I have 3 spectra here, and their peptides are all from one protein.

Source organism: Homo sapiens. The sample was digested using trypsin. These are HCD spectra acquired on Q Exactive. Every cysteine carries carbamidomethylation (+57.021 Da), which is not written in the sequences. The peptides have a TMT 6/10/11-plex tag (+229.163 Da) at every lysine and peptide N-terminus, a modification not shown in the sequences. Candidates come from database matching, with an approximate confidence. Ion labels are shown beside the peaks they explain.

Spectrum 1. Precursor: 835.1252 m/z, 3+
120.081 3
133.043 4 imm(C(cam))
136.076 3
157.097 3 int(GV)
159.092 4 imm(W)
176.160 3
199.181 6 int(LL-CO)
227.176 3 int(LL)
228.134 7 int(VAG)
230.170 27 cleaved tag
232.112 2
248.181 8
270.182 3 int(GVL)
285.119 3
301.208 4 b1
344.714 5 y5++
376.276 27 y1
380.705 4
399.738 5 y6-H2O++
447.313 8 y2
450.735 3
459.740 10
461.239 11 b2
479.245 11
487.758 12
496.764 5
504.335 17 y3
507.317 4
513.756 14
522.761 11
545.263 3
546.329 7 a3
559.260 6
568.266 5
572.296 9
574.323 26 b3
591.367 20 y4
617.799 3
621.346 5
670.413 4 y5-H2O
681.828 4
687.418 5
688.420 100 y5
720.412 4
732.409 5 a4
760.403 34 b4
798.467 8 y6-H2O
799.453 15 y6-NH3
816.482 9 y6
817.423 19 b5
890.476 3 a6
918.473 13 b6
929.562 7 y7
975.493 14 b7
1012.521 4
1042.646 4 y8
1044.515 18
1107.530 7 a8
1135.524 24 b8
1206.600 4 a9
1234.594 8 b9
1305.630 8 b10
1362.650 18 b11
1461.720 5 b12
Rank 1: ACLWGTGCVAGVLLQPSGAK
Conf.: 99%

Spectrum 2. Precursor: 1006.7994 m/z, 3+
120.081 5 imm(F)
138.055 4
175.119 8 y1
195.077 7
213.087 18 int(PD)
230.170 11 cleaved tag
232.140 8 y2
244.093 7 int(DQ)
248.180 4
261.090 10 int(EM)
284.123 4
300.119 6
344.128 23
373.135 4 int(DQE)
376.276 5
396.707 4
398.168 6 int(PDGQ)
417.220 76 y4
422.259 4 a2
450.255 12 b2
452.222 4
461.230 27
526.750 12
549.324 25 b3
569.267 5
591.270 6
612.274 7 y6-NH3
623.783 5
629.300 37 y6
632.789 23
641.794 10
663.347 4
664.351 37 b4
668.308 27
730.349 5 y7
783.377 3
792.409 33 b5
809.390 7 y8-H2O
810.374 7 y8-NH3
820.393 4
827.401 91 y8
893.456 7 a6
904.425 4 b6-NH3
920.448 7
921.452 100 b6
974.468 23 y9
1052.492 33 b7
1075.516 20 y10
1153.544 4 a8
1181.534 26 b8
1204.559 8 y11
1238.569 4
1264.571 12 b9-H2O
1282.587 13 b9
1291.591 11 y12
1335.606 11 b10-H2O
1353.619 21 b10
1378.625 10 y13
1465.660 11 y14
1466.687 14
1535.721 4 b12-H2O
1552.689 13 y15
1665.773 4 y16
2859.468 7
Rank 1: GYVDQEMETALSSSSETFPTPDGQGR
Conf.: 99%

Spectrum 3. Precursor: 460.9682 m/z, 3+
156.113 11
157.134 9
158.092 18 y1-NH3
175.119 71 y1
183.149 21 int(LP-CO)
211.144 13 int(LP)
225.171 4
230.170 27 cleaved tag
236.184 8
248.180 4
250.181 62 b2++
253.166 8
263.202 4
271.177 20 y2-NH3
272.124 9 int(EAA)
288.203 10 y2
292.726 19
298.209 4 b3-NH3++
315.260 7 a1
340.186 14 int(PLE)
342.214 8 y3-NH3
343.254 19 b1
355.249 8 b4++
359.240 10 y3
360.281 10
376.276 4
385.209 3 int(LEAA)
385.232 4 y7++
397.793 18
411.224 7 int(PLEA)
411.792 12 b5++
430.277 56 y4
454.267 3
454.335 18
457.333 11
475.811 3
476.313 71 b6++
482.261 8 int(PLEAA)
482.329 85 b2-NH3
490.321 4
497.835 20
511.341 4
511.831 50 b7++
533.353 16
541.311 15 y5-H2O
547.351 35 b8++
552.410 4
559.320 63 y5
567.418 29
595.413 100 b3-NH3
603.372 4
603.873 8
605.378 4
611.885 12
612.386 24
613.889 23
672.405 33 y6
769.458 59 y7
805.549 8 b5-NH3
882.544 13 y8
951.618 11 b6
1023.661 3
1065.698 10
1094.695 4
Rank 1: LRLPLEAALR
Conf.: 99%

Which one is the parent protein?
Epiplakin (EPPK1, P58107).